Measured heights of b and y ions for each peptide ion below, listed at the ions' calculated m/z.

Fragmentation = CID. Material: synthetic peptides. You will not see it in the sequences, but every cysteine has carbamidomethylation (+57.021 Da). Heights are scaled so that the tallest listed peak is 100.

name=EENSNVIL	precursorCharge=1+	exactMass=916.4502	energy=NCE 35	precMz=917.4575
373.135 [2.38] <b3>, 545.329 [1.19] <y5>, 574.210 [4.76] <b5>, 659.372 [3.57] <y6>, 673.279 [100.00] <b6>,
786.363 [92.87] <b7>

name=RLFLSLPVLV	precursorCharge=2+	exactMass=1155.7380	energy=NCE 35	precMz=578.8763
231.170 [9.00] <y2>, 414.261 [7.00] <b7^2>, 427.292 [32.01] <y4>, 463.795 [24.00] <b8^2>, 520.337 [100.00] <b9^2>,
530.345 [4.00] <b4>, 540.376 [3.00] <y5>, 617.377 [4.00] <b5>, 627.408 [2.00] <y6>, 730.461 [42.99] <b6>,
926.582 [38.99] <b8>, 1039.666 [6.00] <b9>

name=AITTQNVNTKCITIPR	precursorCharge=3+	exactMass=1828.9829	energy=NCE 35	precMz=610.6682
185.128 [3.00] <b2>, 272.172 [3.00] <y2>, 286.176 [1.00] <b3>, 380.213 [2.00] <y6^2>, 385.256 [2.00] <y3>,
444.260 [2.00] <y7^2>, 486.303 [11.00] <y4>, 494.784 [4.00] <y8^2>, 515.282 [2.00] <b5>, 536.293 [3.00] <b10^2>,
551.805 [7.00] <y9^2>, 599.388 [34.01] <y5>, 601.340 [31.01] <y10^2>, 616.309 [2.00] <b11^2>, 629.325 [1.00] <b6>,
658.361 [9.00] <y11^2>, 672.851 [6.00] <b12^2>, 722.390 [13.00] <y12^2>, 723.375 [3.00] <b13^2>, 728.394 [9.00] <b7>,
759.418 [4.00] <y6>, 772.914 [14.00] <y13^2>, 779.917 [3.00] <b14^2>, 823.438 [100.00] <y14^2>, 828.443 [1.00] <b15^2>,
842.437 [2.00] <b8>

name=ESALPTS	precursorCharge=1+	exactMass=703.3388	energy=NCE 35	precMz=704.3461
207.098 [1.00] <y2>, 217.082 [1.00] <b2>, 288.119 [6.00] <b3>, 304.150 [100.00] <y3>, 401.203 [10.00] <b4>,
417.234 [5.00] <y4>, 488.271 [3.00] <y5>, 498.256 [2.00] <b5>, 599.304 [11.00] <b6>

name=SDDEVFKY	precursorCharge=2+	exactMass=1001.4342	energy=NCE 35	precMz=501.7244
182.081 [73.00] <y1>, 203.066 [25.00] <b2>, 310.176 [68.02] <y2>, 318.093 [18.01] <b3>, 400.695 [6.00] <y6^2>,
411.187 [29.00] <b7^2>, 447.136 [24.00] <b4>, 457.245 [91.99] <y3>, 458.208 [24.00] <y7^2>, 546.204 [68.02] <b5>,
556.313 [38.99] <y4>, 685.356 [16.00] <y5>, 693.273 [79.00] <b6>, 800.383 [64.01] <y6>, 821.368 [100.00] <b7>,
915.409 [2.00] <y7>

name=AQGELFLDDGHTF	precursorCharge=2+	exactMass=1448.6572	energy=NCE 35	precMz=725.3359
257.124 [3.00] <b3>, 267.134 [3.00] <y2>, 386.167 [12.00] <b4>, 404.193 [3.00] <y3>, 461.214 [10.00] <y4>,
499.251 [16.00] <b5>, 532.756 [2.00] <y9^2>, 576.241 [28.00] <y5>, 592.273 [4.00] <b11^2>, 625.788 [8.00] <y11^2>,
642.796 [18.01] <b12^2>, 646.320 [24.00] <b6>, 689.817 [10.00] <y12^2>, 691.268 [64.99] <y6>, 759.404 [23.00] <b7>,
804.352 [81.98] <y7>, 874.430 [20.00] <b8>, 951.421 [100.00] <y8>, 989.457 [12.00] <b9>, 1046.479 [8.00] <b10>,
1064.505 [50.98] <y9>, 1183.538 [9.00] <b11>, 1193.547 [8.00] <y10>, 1250.569 [81.01] <y11>

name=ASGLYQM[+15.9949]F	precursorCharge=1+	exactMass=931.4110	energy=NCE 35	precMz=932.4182
313.122 [12.85] <y2>, 329.182 [5.71] <b4>, 441.180 [32.86] <y3>, 492.245 [11.43] <b5>, 604.244 [52.88] <y4>,
620.304 [39.99] <b6>, 717.328 [8.57] <y5>, 767.339 [100.00] <b7>, 774.349 [30.00] <y6>, 861.381 [4.28] <y7>

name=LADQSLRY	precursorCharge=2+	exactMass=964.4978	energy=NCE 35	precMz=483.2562
182.081 [31.01] <y1>, 185.128 [31.01] <b2>, 269.653 [1.00] <y4^2>, 300.155 [15.00] <b3>, 338.182 [25.00] <y2>,
391.196 [15.00] <y6^2>, 392.719 [45.00] <b7^2>, 426.714 [3.00] <y7^2>, 428.214 [13.00] <b4>, 451.266 [21.00] <y3>,
515.246 [7.00] <b5>, 538.298 [47.00] <y4>, 628.330 [7.00] <b6>, 666.357 [23.00] <y5>, 781.384 [100.00] <y6>,
784.431 [28.00] <b7>, 852.421 [17.00] <y7>

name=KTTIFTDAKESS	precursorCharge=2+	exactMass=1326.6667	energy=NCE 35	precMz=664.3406
230.150 [9.09] <b2>, 331.198 [22.73] <b3>, 346.703 [9.09] <b6^2>, 404.216 [18.18] <b7^2>, 439.735 [9.09] <b8^2>,
444.282 [36.35] <b4>, 450.219 [45.46] <y4>, 499.245 [13.64] <y9^2>, 503.782 [40.92] <b9^2>, 521.257 [100.00] <y5>,
568.303 [72.71] <b10^2>, 591.350 [54.54] <b5>, 600.293 [72.71] <y11^2>, 611.819 [81.84] <b11^2>, 636.284 [63.62] <y6>,
692.398 [18.18] <b6>, 737.331 [31.81] <y7>, 807.425 [90.92] <b7>, 878.462 [45.46] <b8>, 884.400 [95.46] <y8>,
997.484 [22.73] <y9>, 1006.557 [68.16] <b9>, 1098.531 [36.35] <y10>, 1135.599 [9.09] <b10>, 1199.579 [68.16] <y11>

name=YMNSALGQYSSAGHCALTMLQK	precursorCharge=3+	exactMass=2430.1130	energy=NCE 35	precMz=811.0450
295.111 [7.00] <b2>, 310.675 [1.00] <y5^2>, 367.217 [1.00] <y6^2>, 388.255 [2.00] <y3>, 409.154 [6.00] <b3>,
482.751 [3.00] <y8^2>, 496.186 [3.00] <b4>, 519.296 [3.00] <y4>, 551.281 [3.00] <y9^2>, 567.223 [8.00] <b5>,
579.792 [4.00] <y10^2>, 615.310 [5.00] <y11^2>, 620.344 [3.00] <y5>, 658.826 [7.00] <y12^2>, 680.307 [15.00] <b6>,
702.342 [11.00] <y13^2>, 733.428 [9.00] <y6>, 734.320 [11.00] <b14^2>, 737.329 [8.00] <b7>, 783.874 [24.00] <y14^2>,
804.465 [4.00] <y7>, 847.903 [7.00] <y15^2>, 849.854 [3.00] <b16^2>, 865.387 [2.00] <b8>, 876.414 [98.00] <y16^2>,
906.396 [2.00] <b17^2>, 932.956 [77.98] <y17^2>, 956.919 [1.00] <b18^2>, 964.495 [6.00] <y8>, 968.474 [35.01] <y18^2>,
1011.990 [33.01] <y19^2>, 1022.440 [3.00] <b19^2>, 1028.451 [7.00] <b9>, 1069.012 [100.00] <y20^2>, 1078.982 [4.00] <b20^2>,
1101.554 [3.00] <y9>, 1115.483 [5.00] <b10>, 1134.532 [12.00] <y21^2>, 1143.011 [7.00] <b21^2>, 1158.576 [3.00] <y10>,
1202.515 [1.00] <b11>, 1229.613 [2.00] <y11>, 1273.552 [1.00] <b12>, 1403.677 [2.00] <y13>

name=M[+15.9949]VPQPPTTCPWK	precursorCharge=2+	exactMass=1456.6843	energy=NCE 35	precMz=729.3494
247.111 [2.00] <b2>, 430.245 [1.00] <y3>, 472.222 [5.00] <b4>, 493.742 [1.00] <y8^2>, 606.298 [100.00] <y10^2>,
986.476 [30.00] <y8>, 1028.454 [1.00] <b9>, 1211.588 [21.00] <y10>

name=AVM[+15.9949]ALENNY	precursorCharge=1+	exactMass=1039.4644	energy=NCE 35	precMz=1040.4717
318.148 [5.00] <b3>, 389.185 [18.01] <b4>, 410.167 [2.00] <y3>, 502.269 [46.00] <b5>, 539.210 [7.00] <y4>,
631.312 [71.00] <b6>, 652.294 [11.00] <y5>, 723.331 [12.00] <y6>, 745.355 [37.99] <b7>, 859.398 [100.00] <b8>,
870.366 [31.01] <y7>

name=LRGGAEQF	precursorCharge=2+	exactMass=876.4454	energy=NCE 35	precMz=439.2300
166.086 [48.00] <y1>, 270.192 [13.00] <b2>, 292.661 [4.00] <b6^2>, 294.145 [15.00] <y2>, 356.690 [81.98] <b7^2>,
384.235 [2.00] <b4>, 423.187 [3.00] <y3>, 455.272 [12.00] <b5>, 494.225 [1.00] <y4>, 584.315 [47.00] <b6>,
608.267 [11.00] <y6>, 712.374 [100.00] <b7>